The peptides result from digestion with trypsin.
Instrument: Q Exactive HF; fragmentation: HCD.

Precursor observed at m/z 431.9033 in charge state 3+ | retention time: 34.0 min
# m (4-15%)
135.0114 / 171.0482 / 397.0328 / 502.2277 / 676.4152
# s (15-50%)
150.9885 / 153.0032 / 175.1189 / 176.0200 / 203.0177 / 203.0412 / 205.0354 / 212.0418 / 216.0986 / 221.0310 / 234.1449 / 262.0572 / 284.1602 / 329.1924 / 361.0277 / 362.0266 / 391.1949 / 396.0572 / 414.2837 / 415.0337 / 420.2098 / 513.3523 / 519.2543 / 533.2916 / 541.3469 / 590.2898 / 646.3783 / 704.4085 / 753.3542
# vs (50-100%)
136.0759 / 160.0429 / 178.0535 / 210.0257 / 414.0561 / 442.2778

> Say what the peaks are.
175.1189 -> y(1) +R, 391.1949 -> y(3) +TD, 519.2543 -> y(4) +Q, 590.2898 -> y(5) +A, 753.3542 -> y(6) +Y, 329.1924 -> b(3) +RTA, 442.2778 -> b(4) +L, 541.3469 -> b(5) +V, 704.4085 -> b(6) +Y, 502.2277 -> y(4)-NH3, 414.2837 -> a(4), 513.3523 -> a(5), 676.4152 -> a(6), 136.0759 -> immonium Y

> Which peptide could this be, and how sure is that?
RTALVYAQTDR
Probability: 99%